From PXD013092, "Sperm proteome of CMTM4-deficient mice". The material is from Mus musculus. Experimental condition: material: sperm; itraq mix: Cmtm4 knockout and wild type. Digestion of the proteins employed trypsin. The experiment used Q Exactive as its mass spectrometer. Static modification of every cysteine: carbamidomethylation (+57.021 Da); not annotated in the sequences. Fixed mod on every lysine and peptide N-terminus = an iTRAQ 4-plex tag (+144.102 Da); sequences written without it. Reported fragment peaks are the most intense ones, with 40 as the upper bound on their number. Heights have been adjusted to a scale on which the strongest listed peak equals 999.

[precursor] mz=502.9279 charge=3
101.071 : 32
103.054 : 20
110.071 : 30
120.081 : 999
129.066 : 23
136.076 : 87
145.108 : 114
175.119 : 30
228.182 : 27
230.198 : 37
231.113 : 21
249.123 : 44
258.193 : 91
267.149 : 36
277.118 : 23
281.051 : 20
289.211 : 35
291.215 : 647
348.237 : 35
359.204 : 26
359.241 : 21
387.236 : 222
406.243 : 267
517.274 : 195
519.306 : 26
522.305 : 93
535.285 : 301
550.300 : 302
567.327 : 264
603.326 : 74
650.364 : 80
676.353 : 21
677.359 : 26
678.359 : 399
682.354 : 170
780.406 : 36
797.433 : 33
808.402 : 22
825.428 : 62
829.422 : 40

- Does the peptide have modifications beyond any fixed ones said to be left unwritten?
  No reportable modification.

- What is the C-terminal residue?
  Lysine, K.

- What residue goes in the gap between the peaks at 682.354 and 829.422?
  Subtraction gives 147.068, which matches the residue mass of phenylalanine (F) (147.068).

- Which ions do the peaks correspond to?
  291.215 y1 +K
406.243 y2 +D
535.285 y3 +E
682.354 y4 +F
829.422 y5 +F
258.193 b1 +I
387.236 b2 +E
550.300 b3 +Y
678.359 b4 +Q
825.428 b5 +F
517.274 y3-H2O
808.402 b5-NH3
230.198 a1
359.241 a2
522.305 a3
650.364 a4
797.433 a5
249.123 int FE-CO
277.118 int FE
101.071 imm. Q
120.081 imm. F
136.076 imm. Y
145.108 whole tag

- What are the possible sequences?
  IEYQFFEDK
Assignment confidence: 0.99

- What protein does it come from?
  UDP-glucose:glycoprotein glucosyltransferase 1 (Uggt1, Q6P5E4), residues 964 to 972.

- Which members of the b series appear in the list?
  b1, b2, b3, b4 and b5.

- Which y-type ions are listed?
  y1, y2, y3, y4 and y5.